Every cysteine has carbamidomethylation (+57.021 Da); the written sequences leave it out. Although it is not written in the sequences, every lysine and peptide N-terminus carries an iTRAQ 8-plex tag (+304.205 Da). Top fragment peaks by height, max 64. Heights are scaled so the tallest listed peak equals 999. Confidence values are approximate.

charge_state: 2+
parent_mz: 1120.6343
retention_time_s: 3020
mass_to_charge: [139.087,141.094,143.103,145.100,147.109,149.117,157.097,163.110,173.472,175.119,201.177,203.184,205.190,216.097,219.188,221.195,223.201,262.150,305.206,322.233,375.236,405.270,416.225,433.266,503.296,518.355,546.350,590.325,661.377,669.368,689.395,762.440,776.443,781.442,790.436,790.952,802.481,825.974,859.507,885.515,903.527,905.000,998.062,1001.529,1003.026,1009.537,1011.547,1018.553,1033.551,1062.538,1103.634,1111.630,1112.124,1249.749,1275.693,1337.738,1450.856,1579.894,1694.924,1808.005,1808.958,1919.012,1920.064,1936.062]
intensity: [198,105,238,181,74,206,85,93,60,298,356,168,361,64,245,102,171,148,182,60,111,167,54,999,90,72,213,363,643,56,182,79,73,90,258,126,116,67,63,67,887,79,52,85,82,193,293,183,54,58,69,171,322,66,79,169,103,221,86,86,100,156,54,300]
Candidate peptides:
  QLDEKDTLVSQLSR	0.99
PTMs: only the fixed ones; Theoretical neutral mass: 2239.2633 Da; Matched intensity: 56%; Backbone bonds with an ion: 13 of 13; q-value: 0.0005; Observed mass: 2239.254 Da; Residues whose order the peaks leave open: none
Peaks accounted for:
b(1): 433.266
y(8): 903.527
b(3): 661.377
y(5): 590.325
precursor-NH3²⁺: 1112.124
y(1): 175.119
b(4): 790.436
y(11): 1579.894
b(2): 546.350
y(9): 1018.553
y(6): 689.395
precursor-H2O²⁺: 1111.630
b(6): 1337.738
a(1): 405.270
y(2): 262.150
y(7): 802.481
y(3): 375.236
y(10): 1450.856
y(11)-H2O²⁺: 781.442
y(4): 503.296
y(13): 1808.005
y(12): 1694.924
y(9)-NH3: 1001.529
b(8)²⁺: 776.443
a(2): 518.355
b(9)²⁺: 825.974
y(8)-H2O: 885.515
SQ internal: 216.097

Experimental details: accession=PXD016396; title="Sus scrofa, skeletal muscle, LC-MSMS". The sample was taken from Sus scrofa domesticus. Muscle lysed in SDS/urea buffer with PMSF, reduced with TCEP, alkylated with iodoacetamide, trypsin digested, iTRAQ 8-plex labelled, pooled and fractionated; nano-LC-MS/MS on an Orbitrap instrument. Enzyme used for proteolysis: trypsin. Setup: Orbitrap Fusion, HCD.